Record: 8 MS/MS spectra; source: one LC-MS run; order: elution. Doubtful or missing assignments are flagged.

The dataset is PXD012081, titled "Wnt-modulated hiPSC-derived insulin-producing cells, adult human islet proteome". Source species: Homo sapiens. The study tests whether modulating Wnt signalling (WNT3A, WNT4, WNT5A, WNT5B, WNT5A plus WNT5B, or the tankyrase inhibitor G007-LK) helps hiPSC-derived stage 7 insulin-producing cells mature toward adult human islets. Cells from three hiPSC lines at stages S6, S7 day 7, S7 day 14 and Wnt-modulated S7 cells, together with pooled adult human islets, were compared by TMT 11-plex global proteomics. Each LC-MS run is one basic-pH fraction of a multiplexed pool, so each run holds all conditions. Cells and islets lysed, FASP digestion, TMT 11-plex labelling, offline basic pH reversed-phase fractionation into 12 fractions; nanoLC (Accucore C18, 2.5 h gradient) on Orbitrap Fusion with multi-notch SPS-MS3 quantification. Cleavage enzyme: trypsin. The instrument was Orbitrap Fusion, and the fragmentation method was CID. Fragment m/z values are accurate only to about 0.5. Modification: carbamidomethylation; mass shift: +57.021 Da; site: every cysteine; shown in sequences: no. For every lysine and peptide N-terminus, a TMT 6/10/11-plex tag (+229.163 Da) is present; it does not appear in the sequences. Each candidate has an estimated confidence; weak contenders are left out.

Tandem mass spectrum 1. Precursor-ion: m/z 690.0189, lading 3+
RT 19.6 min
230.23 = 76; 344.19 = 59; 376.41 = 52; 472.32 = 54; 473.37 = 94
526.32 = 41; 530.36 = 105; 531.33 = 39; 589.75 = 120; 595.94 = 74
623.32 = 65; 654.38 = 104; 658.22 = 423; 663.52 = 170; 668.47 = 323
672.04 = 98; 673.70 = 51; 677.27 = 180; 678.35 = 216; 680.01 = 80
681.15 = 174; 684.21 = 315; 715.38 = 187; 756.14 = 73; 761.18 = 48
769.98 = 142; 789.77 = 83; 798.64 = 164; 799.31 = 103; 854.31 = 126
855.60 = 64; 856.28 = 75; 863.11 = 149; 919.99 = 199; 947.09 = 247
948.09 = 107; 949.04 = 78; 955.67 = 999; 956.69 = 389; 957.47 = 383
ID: NQGGGLSSSGAGEGQGPK + a sodium ion in place of a proton (+21.982 Da) (site open)
Assignment confidence: good
Lower-ranked matches: n/a
Protein: Bifunctional glutamate/proline--tRNA ligase (EPRS1, P07814)
Measured neutral mass: 2067.035 Da
Ions assigned:
230.23 = 76 unknown; 344.19 = 59 b1; 376.41 = 52 y1; 472.32 = 54 b2; 473.37 = 94 y2
526.32 = 41 y9(2+); 530.36 = 105 y3; 531.33 = 39 y3 iso1; 589.75 = 120 unknown; 595.94 = 74 unknown
623.32 = 65 unknown; 654.38 = 104 unknown; 658.22 = 423 y4; 663.52 = 170 unknown; 668.47 = 323 b13-H2O(2+)
672.04 = 98 unknown; 673.70 = 51 unknown; 677.27 = 180 b13(2+); 678.35 = 216 unknown; 680.01 = 80 unknown
681.15 = 174 unknown; 684.21 = 315 p-H2O(3+); 715.38 = 187 y5; 756.14 = 73 unknown; 761.18 = 48 unknown
769.98 = 142 b15(2+); 789.77 = 83 unknown; 798.64 = 164 unknown; 799.31 = 103 y16(2+); 854.31 = 126 unknown
855.60 = 64 unknown; 856.28 = 75 unknown; 863.11 = 149 y17(2+); 919.99 = 199 unknown; 947.09 = 247 unknown
948.09 = 107 unknown; 949.04 = 78 unknown; 955.67 = 999 unknown; 956.69 = 389 unknown; 957.47 = 383 unknown

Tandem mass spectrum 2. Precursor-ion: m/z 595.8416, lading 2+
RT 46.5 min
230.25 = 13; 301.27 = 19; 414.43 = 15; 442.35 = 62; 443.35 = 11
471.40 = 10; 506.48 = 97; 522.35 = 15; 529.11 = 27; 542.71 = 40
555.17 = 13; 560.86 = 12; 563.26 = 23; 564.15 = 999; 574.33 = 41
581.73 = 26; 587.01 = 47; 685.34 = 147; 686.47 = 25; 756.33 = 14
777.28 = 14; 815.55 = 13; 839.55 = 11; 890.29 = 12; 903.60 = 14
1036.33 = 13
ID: ALGVN(deam)AM(ox)LR
Assignment confidence: firm
Lower-ranked matches: n/a
Elemental formula: C48[13C]4H92N13[15N]O15S
Theoretical neutral mass: 1189.6692 Da
Error: -0.5 ppm
Protein: Cellular retinoic acid-binding protein 1 (CRABP1, P29762)
Measured neutral mass: 1189.669 Da
Ions assigned:
230.25 = 13 unknown; 301.27 = 19 unknown; 414.43 = 15 unknown; 442.35 = 62 unknown; 443.35 = 11 unknown
471.40 = 10 unknown; 506.48 = 97 y4; 522.35 = 15 unknown; 529.11 = 27 unknown; 542.71 = 40 unknown
555.17 = 13 unknown; 560.86 = 12 unknown; 563.26 = 23 unknown; 564.15 = 999 unknown; 574.33 = 41 unknown
581.73 = 26 unknown; 587.01 = 47 p-H2O(2+); 685.34 = 147 b5; 686.47 = 25 b5 iso1; 756.33 = 14 unknown
777.28 = 14 unknown; 815.55 = 13 unknown; 839.55 = 11 unknown; 890.29 = 12 unknown; 903.60 = 14 unknown
1036.33 = 13 unknown

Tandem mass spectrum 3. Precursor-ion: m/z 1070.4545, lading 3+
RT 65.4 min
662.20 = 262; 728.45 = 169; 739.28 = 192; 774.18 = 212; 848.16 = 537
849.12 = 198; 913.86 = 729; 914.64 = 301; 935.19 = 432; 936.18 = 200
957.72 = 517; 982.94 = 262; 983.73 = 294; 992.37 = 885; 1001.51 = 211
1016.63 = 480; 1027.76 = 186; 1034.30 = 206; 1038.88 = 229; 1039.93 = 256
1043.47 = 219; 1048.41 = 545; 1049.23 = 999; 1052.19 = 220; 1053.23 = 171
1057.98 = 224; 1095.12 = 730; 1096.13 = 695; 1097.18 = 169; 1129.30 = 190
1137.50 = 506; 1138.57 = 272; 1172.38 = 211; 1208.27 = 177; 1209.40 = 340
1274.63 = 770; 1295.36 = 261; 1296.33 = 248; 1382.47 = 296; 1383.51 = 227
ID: HCLVNM(ox)ETSCSFDSSICSGEGDDSLR with an M+1 precursor
Assignment confidence: good
Lower-ranked matches: HCLVN(deam)M(ox)ETSCSFDSSICSGEGDDSLR, speculative
A deamidated peptide is hard to tell from a heavier isotope of the unmodified one.
Elemental formula: C124[13C]4H203N36[15N]O51S4
Theoretical neutral mass: 3207.3416 Da
Protein: Wings apart-like protein homolog (WAPL, Q7Z5K2)
Measured neutral mass: 3208.342 Da (M+1 peak)
Ions assigned (top candidate):
662.20 = 262 y6; 728.45 = 169 unknown; 739.28 = 192 b4; 774.18 = 212 y7-NH3; 848.16 = 537 y8
849.12 = 198 y8 iso1; 913.86 = 729 b13(2+); 914.64 = 301 unknown; 935.19 = 432 y9; 936.18 = 200 y9 iso1
957.72 = 517 b14(2+); 982.94 = 262 unknown; 983.73 = 294 unknown; 992.37 = 885 unknown; 1001.51 = 211 unknown
1016.63 = 480 unknown; 1027.76 = 186 unknown; 1034.30 = 206 unknown; 1038.88 = 229 unknown; 1039.93 = 256 unknown
1043.47 = 219 unknown; 1048.41 = 545 b16-H2O(2+); 1049.23 = 999 unknown; 1052.19 = 220 unknown; 1053.23 = 171 unknown
1057.98 = 224 unknown; 1095.12 = 730 y10; 1096.13 = 695 unknown; 1097.18 = 169 unknown; 1129.30 = 190 b7
1137.50 = 506 b17(2+); 1138.57 = 272 unknown; 1172.38 = 211 unknown; 1208.27 = 177 y11; 1209.40 = 340 b19(2+)
1274.63 = 770 unknown; 1295.36 = 261 y12; 1296.33 = 248 y12 iso1; 1382.47 = 296 y13; 1383.51 = 227 y13 iso1

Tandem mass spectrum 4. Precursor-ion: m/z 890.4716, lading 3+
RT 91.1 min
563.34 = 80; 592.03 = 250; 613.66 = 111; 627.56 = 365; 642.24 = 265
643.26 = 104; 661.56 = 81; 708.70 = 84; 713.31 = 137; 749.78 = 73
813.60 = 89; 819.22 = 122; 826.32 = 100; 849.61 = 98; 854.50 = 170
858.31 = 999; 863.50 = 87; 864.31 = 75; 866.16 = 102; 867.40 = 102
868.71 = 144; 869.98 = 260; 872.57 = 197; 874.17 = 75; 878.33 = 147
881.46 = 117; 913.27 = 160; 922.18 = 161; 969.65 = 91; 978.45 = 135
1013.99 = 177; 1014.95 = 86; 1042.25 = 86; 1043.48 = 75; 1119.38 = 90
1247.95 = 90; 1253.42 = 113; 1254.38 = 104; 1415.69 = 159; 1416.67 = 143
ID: RQQQLAGNGAPFEESLAPLQER with an M+1 precursor
Assignment confidence: firm
Lower-ranked matches: n/a
Elemental formula: C112[13C]4H187N34[15N]O37
Theoretical neutral mass: 2667.3932 Da
Protein: Signal transducer and activator of transcription 6 (STAT6, P42226)
Measured neutral mass: 2668.393 Da (M+1 peak)
Ions assigned:
563.34 = 80 b8(2+); 592.03 = 250 unknown; 613.66 = 111 unknown; 627.56 = 365 b10(2+); 642.24 = 265 y5 or b3
643.26 = 104 unknown; 661.56 = 81 unknown; 708.70 = 84 y12(2+); 713.31 = 137 y6; 749.78 = 73 b12(2+)
813.60 = 89 unknown; 819.22 = 122 unknown; 826.32 = 100 y7; 849.61 = 98 unknown; 854.50 = 170 unknown
858.31 = 999 y16(2+); 863.50 = 87 unknown; 864.31 = 75 unknown; 866.16 = 102 unknown; 867.40 = 102 unknown
868.71 = 144 unknown; 869.98 = 260 unknown; 872.57 = 197 unknown; 874.17 = 75 unknown; 878.33 = 147 b14(2+)
881.46 = 117 unknown; 913.27 = 160 unknown; 922.18 = 161 b15(2+); 969.65 = 91 unknown; 978.45 = 135 b16(2+)
1013.99 = 177 y19(2+) or b17(2+); 1014.95 = 86 unknown; 1042.25 = 86 unknown; 1043.48 = 75 unknown; 1119.38 = 90 b19(2+)
1247.95 = 90 b21(2+); 1253.42 = 113 b10; 1254.38 = 104 b10 iso1; 1415.69 = 159 y12; 1416.67 = 143 y12 iso1

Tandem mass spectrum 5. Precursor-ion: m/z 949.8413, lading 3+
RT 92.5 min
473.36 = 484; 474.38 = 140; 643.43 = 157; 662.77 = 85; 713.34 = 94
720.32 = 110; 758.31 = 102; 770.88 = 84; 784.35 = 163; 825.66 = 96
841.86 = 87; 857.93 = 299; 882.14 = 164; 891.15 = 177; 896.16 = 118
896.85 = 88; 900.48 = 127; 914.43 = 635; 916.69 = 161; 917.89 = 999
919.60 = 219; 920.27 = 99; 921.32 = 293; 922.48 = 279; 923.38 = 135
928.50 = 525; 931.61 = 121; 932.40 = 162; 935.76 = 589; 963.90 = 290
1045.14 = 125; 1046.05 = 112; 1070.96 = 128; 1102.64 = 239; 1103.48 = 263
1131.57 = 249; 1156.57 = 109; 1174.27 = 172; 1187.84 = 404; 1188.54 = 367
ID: KTCNPTYNEM(ox)LVYDGIPK with an M+1 precursor
Assignment confidence: tentative
Lower-ranked matches: KTCNPTYN(deam)EM(ox)LVYDGIPK, speculative; KTCN(deam)PTYNEM(ox)LVYDGIPK, speculative
A deamidated peptide is hard to tell from a heavier isotope of the unmodified one.
Protein: Phosphatidylinositol 4-phosphate 3-kinase C2 domain-containing subunit beta (PIK3C2B, O00750)
Measured neutral mass: 2846.502 Da (M+1 peak)
Ions assigned (top candidate):
473.36 = 484 y2; 474.38 = 140 y2 iso1; 643.43 = 157 y4; 662.77 = 85 unknown; 713.34 = 94 unknown
720.32 = 110 unknown; 758.31 = 102 y5; 770.88 = 84 unknown; 784.35 = 163 b9(2+); 825.66 = 96 unknown
841.86 = 87 unknown; 857.93 = 299 unknown; 882.14 = 164 unknown; 891.15 = 177 unknown; 896.16 = 118 unknown
896.85 = 88 unknown; 900.48 = 127 unknown; 914.43 = 635 b11(2+); 916.69 = 161 unknown; 917.89 = 999 unknown
919.60 = 219 unknown; 920.27 = 99 unknown; 921.32 = 293 y6; 922.48 = 279 unknown; 923.38 = 135 unknown
928.50 = 525 unknown; 931.61 = 121 unknown; 932.40 = 162 unknown; 935.76 = 589 unknown; 963.90 = 290 b12(2+)
1045.14 = 125 b13(2+); 1046.05 = 112 unknown; 1070.96 = 128 unknown; 1102.64 = 239 b14(2+); 1103.48 = 263 unknown
1131.57 = 249 unknown; 1156.57 = 109 unknown; 1174.27 = 172 unknown; 1187.84 = 404 b16(2+); 1188.54 = 367 unknown

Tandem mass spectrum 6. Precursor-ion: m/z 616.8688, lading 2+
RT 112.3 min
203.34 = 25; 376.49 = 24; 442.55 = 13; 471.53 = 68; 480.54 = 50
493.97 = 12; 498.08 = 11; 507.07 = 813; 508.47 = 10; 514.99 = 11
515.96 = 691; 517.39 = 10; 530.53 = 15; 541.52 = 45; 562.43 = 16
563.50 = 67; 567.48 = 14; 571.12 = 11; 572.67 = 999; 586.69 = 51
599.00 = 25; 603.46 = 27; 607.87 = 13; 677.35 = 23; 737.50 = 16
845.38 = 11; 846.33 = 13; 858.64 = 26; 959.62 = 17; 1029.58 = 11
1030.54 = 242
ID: LVVSTQ(deam)TALA
Assignment confidence: good
Lower-ranked matches: n/a
Elemental formula: C52[13C]4H98N11[15N]O18
Theoretical neutral mass: 1231.7227 Da
Error: +0.3 ppm
Protein: Albumin (ALB, P02769)
Measured neutral mass: 1231.723 Da
Ions assigned:
203.34 = 25 y2; 376.49 = 24 unknown; 442.55 = 13 unknown; 471.53 = 68 unknown; 480.54 = 50 unknown
493.97 = 12 unknown; 498.08 = 11 unknown; 507.07 = 813 unknown; 508.47 = 10 unknown; 514.99 = 11 unknown
515.96 = 691 unknown; 517.39 = 10 unknown; 530.53 = 15 unknown; 541.52 = 45 b3; 562.43 = 16 unknown
563.50 = 67 unknown; 567.48 = 14 unknown; 571.12 = 11 unknown; 572.67 = 999 unknown; 586.69 = 51 unknown
599.00 = 25 unknown; 603.46 = 27 unknown; 607.87 = 13 unknown; 677.35 = 23 unknown; 737.50 = 16 unknown
845.38 = 11 unknown; 846.33 = 13 unknown; 858.64 = 26 b6; 959.62 = 17 unknown; 1029.58 = 11 unknown
1030.54 = 242 b8

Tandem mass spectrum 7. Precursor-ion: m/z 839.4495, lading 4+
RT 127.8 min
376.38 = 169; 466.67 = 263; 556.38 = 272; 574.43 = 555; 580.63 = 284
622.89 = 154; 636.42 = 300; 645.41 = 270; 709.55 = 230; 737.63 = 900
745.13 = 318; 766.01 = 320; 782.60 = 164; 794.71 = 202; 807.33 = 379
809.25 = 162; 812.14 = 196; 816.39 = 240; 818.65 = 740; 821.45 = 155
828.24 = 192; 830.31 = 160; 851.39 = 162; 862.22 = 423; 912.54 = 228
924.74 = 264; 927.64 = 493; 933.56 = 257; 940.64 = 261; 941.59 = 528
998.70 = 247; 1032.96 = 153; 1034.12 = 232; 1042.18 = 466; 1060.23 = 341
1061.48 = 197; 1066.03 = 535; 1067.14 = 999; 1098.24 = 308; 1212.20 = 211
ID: KFTFECSDGTSFAEEVEKPTK with an M+1 precursor
Assignment confidence: firm
Lower-ranked matches: n/a
Elemental formula: C139[13C]16H241N29[15N]4O46S
Theoretical neutral mass: 3352.7672 Da
Protein: Slit homolog 1 protein (SLIT1, O75093)
Measured neutral mass: 3353.769 Da (M+1 peak)
Ions assigned:
376.38 = 169 y1; 466.67 = 263 y4(2+); 556.38 = 272 b5(2+) or y3-H2O; 574.43 = 555 y3; 580.63 = 284 y6(2+)
622.89 = 154 unknown; 636.42 = 300 b6(2+); 645.41 = 270 unknown; 709.55 = 230 y8(2+); 737.63 = 900 b8(2+)
745.13 = 318 y9(2+); 766.01 = 320 b9(2+); 782.60 = 164 unknown; 794.71 = 202 unknown; 807.33 = 379 b10-H2O(2+) or a3
809.25 = 162 unknown; 812.14 = 196 unknown; 816.39 = 240 b10(2+); 818.65 = 740 y10(2+); 821.45 = 155 unknown
828.24 = 192 unknown; 830.31 = 160 unknown; 851.39 = 162 b11-NH3(2+) or b11-H2O(2+); 862.22 = 423 y11(2+); 912.54 = 228 y12(2+)
924.74 = 264 b12-H2O(2+); 927.64 = 493 b18(3+); 933.56 = 257 b12(2+); 940.64 = 261 unknown; 941.59 = 528 unknown
998.70 = 247 y14(2+); 1032.96 = 153 unknown; 1034.12 = 232 unknown; 1042.18 = 466 y15(2+); 1060.23 = 341 unknown
1061.48 = 197 unknown; 1066.03 = 535 unknown; 1067.14 = 999 unknown; 1098.24 = 308 b15(2+); 1212.20 = 211 b17(2+)

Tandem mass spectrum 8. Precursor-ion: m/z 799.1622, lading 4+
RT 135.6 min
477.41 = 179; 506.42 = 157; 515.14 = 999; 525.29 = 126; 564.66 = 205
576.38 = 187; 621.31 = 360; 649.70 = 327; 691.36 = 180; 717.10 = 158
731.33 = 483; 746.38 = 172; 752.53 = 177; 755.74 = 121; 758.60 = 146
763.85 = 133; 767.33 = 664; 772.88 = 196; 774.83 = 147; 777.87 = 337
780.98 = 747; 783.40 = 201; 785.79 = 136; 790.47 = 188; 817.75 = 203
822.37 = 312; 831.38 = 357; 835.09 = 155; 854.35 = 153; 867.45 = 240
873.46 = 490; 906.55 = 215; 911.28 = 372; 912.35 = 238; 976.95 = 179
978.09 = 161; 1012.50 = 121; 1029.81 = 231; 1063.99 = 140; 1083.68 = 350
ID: DRHFAGDVLGYVTPWNSHGYDVTK with an M+1 precursor
Assignment confidence: good
Lower-ranked matches: DRHFAGDVLGYVTPWN(deam)SHGYDVTK, speculative
A deamidated peptide is hard to tell from a heavier isotope of the unmodified one.
Elemental formula: C140[13C]8H216N36[15N]2O41
Theoretical neutral mass: 3191.6194 Da
Protein: Chitinase domain-containing protein 1 (CHID1, Q9BWS9)
Measured neutral mass: 3192.620 Da (M+1 peak)
Ions assigned (top candidate):
477.41 = 179 y2; 506.42 = 157 unknown; 515.14 = 999 unknown; 525.29 = 126 unknown; 564.66 = 205 unknown
576.38 = 187 y3; 621.31 = 360 b3-NH3 or b9(2+); 649.70 = 327 b10(2+); 691.36 = 180 y4; 717.10 = 158 unknown
731.33 = 483 b11(2+); 746.38 = 172 unknown; 752.53 = 177 unknown; 755.74 = 121 unknown; 758.60 = 146 unknown
763.85 = 133 unknown; 767.33 = 664 b4-H2O or y11(2+); 772.88 = 196 unknown; 774.83 = 147 unknown; 777.87 = 337 unknown
780.98 = 747 unknown; 783.40 = 201 unknown; 785.79 = 136 unknown; 790.47 = 188 unknown; 817.75 = 203 y12(2+)
822.37 = 312 unknown; 831.38 = 357 b13(2+); 835.09 = 155 unknown; 854.35 = 153 y5; 867.45 = 240 unknown
873.46 = 490 b21(3+); 906.55 = 215 unknown; 911.28 = 372 y6; 912.35 = 238 y6 iso1; 976.95 = 179 y15(2+)
978.09 = 161 unknown; 1012.50 = 121 unknown; 1029.81 = 231 b16(2+); 1063.99 = 140 b17-H2O(2+); 1083.68 = 350 unknown